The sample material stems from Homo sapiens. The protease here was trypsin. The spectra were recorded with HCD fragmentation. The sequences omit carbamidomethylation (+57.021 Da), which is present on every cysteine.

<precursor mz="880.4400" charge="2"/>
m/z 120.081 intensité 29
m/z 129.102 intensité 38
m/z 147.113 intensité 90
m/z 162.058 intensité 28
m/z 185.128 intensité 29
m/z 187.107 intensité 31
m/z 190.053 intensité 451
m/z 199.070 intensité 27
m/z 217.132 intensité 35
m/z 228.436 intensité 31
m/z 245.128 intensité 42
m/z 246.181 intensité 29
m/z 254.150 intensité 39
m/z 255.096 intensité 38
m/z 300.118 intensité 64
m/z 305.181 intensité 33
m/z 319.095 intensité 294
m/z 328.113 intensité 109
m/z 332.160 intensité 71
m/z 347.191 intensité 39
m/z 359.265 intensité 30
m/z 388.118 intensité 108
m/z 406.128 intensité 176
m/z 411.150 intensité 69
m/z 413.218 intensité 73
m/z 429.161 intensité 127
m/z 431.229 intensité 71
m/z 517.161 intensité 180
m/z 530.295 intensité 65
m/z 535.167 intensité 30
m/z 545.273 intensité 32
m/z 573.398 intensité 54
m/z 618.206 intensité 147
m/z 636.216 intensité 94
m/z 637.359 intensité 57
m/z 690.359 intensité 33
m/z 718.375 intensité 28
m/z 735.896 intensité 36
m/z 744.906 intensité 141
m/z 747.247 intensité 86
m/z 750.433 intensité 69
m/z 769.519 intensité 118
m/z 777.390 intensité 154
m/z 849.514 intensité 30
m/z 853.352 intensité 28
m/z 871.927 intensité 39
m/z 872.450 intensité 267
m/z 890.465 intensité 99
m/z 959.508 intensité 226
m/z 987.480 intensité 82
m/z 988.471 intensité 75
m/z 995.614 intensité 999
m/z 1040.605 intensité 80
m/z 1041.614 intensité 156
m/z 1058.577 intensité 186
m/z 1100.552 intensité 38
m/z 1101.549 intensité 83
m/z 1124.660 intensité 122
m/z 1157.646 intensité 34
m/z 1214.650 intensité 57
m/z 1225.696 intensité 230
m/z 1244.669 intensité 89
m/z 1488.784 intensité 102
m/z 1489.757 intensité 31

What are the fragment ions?
y1: 147.113
y2: 246.181
y3: 359.265
y5: 573.398
y7: 769.519
y9: 995.614
y10: 1124.660
y11: 1225.696
b1: 190.053
b2: 319.095
b3: 406.128
b4: 535.167
b5: 636.216
y1-H2O: 129.102
b2-CH4SO: 255.096
b3-H2O: 388.118
b4-H2O: 517.161
b5-H2O: 618.206
b6-H2O: 747.247
a1: 162.058
parent-NH3++: 871.927
internal PEPVTL: 637.359

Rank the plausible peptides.
(+42.01)-M(+15.99)ESETEPEPVTLLVK (0.99)

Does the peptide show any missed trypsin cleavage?
It has none.